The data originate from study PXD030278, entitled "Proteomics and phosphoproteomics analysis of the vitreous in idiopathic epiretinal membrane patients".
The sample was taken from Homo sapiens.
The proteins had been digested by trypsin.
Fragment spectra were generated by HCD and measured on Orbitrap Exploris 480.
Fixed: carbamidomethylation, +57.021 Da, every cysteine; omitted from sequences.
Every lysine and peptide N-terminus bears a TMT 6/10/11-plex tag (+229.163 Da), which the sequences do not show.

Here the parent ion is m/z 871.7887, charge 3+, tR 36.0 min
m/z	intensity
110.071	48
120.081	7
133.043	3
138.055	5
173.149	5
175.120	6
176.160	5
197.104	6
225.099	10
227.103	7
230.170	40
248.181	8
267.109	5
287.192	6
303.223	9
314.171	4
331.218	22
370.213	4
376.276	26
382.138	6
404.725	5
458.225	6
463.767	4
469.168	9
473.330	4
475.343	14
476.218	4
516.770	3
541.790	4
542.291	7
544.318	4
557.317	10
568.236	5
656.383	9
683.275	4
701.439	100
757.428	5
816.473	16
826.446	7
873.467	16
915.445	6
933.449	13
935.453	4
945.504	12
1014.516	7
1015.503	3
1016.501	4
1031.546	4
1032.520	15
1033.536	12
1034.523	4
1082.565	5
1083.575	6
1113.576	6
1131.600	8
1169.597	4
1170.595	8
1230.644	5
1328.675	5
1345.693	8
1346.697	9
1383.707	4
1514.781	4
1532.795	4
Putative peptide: unknown